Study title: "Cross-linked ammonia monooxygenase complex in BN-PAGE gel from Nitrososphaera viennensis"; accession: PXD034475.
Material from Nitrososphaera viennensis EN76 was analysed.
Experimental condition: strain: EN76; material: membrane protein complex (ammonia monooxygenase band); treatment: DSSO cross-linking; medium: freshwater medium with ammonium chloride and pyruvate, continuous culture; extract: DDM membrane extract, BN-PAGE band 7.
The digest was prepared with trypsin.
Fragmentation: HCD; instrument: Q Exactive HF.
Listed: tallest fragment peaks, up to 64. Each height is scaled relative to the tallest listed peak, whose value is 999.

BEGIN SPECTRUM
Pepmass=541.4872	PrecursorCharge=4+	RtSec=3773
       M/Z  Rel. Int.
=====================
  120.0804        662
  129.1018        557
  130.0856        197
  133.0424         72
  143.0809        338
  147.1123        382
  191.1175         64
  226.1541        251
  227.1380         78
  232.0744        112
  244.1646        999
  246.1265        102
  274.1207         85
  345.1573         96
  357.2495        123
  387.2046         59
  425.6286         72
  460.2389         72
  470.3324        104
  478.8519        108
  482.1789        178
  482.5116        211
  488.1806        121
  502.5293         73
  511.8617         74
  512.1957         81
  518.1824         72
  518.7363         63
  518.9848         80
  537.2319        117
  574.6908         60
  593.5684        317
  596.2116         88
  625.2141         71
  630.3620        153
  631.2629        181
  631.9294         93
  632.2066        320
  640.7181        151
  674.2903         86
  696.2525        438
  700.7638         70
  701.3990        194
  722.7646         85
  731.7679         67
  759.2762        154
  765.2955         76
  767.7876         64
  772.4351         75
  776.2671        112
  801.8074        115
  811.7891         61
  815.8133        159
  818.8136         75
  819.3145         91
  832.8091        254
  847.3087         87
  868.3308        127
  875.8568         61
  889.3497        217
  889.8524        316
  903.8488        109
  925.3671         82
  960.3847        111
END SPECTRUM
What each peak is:
- 147.1123: y1 +K
- 244.1646: y2 +P
- 357.2495: y3 +L
- 470.3324: y4 +L
- 630.3620: y5 +C(+57.02)
- 701.3990: y6 +A
- 772.4351: y7 +A
- 674.2903: y17³⁺
- 143.0809: b2 +AA
- 696.2525: b12²⁺
- 731.7679: b13²⁺ +A
- 847.3087: b15²⁺ +AC(+57.02)
- 903.8488: b16²⁺ +L
- 960.3847: b17²⁺ +L
- 129.1018: y1-H2O
- 130.0856: y1-NH3
- 226.1541: y2-H2O
- 227.1380: y2-NH3
- 722.7646: b13-H2O²⁺
- 537.2319: prec-NH3⁴⁺
- 232.0744: int(AC(+57.02))
- 246.1265: int(C(+57.02)L-CO)
- 274.1207: int(C(+57.02)L)
- 345.1573: int(AC(+57.02)L)
- 387.2046: int(C(+57.02)LL)
- 120.0804: imm F
- 133.0424: imm C(cam)
Peptide call: AAFTEC(+57.02)C(+57.02)QAADKAAC(+57.02)LLPK with a calcium ion in place of two protons (+37.947 Da) (unlocalised)
Conf.: 0.40
Not ruled out: something else (0.60)
Observed mass: 2161.920 Da